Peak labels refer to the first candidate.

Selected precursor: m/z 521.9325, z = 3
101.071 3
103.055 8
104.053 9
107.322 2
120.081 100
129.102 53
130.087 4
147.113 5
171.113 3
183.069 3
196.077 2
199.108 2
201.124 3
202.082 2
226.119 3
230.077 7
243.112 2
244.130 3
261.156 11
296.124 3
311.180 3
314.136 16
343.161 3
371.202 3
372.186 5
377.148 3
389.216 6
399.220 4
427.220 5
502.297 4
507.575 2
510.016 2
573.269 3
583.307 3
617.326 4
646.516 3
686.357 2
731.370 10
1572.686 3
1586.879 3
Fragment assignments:
101.071 → imm(Q)
104.053 → imm(M)
120.081 → imm(F)
129.102 → y1-H2O
130.087 → y1-NH3
147.113 → y1
171.113 → int(PT-CO)
199.108 → int(PT)
202.082 → int(ND-CO)
230.077 → int(ND)
243.112 → b2-NH3
244.130 → y2-NH3
261.156 → y2
296.124 → int(PTD-H2O)
314.136 → int(PTD)
343.161 → int(NDL)
371.202 → y3-H2O
372.186 → y3-NH3
377.148 → int(FND)
389.216 → y3
427.220 → int(PTDL)
502.297 → y4
573.269 → b5
617.326 → y5
686.357 → b6
731.370 → y6
Putative IDs: {"MKPTDLFNDLQNK": "99%"}
Calculated mass: 1562.7763 Da; Mass error: -0.4 ppm; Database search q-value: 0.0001; Taxon: Cupriavidus necator; Neutral mass: 1562.776 Da

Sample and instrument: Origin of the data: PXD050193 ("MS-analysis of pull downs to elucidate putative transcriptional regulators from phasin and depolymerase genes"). The biological material was derived from Cupriavidus necator H16. Recorded for this sample: strain: Re2058/pCB113 (derived from H16); material: promoter pull-down eluate from crude protein extract; medium: mineral salts medium with canola oil and urea; treatment: promoter DNA pull-down. Enzyme: trypsin. Which instrument? Q Exactive HF. These are deconvoluted peaks, so an ion of higher charge, the precursor included, can appear at its 1+ m/z.